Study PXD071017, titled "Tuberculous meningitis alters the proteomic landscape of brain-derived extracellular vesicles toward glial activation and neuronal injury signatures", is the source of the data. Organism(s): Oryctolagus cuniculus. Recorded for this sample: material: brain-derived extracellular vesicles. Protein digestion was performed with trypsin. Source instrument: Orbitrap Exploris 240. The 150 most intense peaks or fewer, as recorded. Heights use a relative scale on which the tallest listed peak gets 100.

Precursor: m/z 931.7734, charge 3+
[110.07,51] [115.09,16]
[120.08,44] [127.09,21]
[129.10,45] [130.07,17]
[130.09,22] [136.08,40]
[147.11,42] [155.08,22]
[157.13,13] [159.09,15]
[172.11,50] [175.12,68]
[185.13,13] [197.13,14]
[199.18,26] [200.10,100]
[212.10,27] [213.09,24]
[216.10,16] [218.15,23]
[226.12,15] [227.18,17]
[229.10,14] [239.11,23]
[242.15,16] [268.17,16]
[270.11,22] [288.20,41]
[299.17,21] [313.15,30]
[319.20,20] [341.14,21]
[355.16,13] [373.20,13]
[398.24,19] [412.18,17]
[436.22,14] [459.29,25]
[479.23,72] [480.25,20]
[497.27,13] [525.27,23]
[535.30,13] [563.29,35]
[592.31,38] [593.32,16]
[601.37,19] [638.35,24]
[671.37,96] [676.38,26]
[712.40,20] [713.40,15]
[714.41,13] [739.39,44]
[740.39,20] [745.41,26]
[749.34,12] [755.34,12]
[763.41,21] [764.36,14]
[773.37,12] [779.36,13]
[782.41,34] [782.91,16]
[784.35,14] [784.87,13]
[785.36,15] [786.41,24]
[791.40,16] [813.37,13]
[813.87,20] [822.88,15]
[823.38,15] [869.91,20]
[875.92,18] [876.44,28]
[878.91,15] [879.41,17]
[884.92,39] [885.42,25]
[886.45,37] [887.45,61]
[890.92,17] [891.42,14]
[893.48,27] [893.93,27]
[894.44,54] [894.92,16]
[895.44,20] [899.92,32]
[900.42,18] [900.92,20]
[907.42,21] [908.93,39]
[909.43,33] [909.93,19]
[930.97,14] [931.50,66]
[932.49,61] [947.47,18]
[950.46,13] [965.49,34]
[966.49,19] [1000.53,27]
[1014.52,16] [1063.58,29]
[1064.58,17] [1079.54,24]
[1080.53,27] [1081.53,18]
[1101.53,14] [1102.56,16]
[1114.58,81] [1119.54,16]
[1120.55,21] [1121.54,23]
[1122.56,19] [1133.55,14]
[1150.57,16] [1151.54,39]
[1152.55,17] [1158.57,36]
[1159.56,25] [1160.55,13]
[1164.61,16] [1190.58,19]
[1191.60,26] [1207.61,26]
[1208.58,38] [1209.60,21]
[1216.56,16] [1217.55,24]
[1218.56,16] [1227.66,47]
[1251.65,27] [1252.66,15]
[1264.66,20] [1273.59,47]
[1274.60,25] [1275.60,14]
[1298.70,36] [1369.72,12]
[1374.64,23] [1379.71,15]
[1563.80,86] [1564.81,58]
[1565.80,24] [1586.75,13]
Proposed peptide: HTGPGVLSM(ox)ANAGPNTNGSQFFIC(cam)TAK - highly likely, 90%
Modifications: oxidation on M9 and carbamidomethylation on C24; Chemical formula: C119H185N35O39S2; Precursor error: -1.0 ppm; Share of listed intensity explained: 14%; Cleavages seen: 10 of 26; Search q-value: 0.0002; Organism: Oryctolagus cuniculus; Precursor neutral mass: 2792.298 Da; Residues the ladder does not order: H1-T2, G3-N17, G18-S19
Peaks accounted for:
110.07 imm H
120.08 imm F
129.10 y1-H2O
130.09 y1-NH3
147.11 y1
218.15 y2
239.11 b2
319.20 y3
479.23 y4
592.31 y5
593.32 y5 M+1
739.39 y6
740.39 y6 M+1
886.45 y7
1014.52 y8
1158.57 y10